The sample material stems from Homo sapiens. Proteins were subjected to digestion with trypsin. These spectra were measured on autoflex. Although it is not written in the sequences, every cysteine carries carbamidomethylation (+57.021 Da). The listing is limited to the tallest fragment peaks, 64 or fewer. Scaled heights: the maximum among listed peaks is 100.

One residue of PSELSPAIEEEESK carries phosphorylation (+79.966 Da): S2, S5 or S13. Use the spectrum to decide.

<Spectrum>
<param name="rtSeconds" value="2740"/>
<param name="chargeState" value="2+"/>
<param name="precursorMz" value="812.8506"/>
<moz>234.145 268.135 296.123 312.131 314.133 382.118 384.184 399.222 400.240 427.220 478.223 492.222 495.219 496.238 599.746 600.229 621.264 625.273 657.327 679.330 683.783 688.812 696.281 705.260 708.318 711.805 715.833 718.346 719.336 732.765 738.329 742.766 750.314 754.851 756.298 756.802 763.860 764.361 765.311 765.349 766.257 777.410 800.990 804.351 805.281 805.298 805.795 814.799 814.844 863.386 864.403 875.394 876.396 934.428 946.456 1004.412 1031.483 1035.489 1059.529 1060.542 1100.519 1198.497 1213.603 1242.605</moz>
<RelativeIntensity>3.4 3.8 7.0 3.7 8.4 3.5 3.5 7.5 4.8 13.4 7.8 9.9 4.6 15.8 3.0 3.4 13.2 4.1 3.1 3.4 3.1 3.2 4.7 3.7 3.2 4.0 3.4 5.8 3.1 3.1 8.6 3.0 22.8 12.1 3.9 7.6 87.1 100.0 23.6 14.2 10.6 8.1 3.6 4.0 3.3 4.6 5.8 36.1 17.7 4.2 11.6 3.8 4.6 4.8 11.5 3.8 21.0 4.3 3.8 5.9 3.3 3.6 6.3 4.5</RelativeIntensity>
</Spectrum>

The observation of b3 at 314.133, b4 at 427.220 and y10 at 1198.497 is consistent with S5 and inconsistent with S2. Take y5 at 621.264, y6 at 750.314 and y9 at 1031.483: this evidence fits S5 and not S13. The site of modification is S5; the peptide is PSELS[Phospho]PAIEEEESK.

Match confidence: 0.99
Fragment assignments: p-H3PO4++ isotope 764.361, p-H3PO4++ 763.860, y6 750.314, y9 1031.483, b5-H3PO4 496.238, b4 427.220, y5 621.264, y4 492.222, b3 314.133, b8-H3PO4 777.410, a4 399.222, b3-H2O 296.123, y11-H3PO4 1213.603, y8 934.428, b10-H3PO4 1035.489, y7 863.386, y12-H2O++ 711.805, p-NH3++ 804.351, b8 875.394, y10 1198.497, y2 234.145, y10-H3PO4 1100.519, y10++ 599.746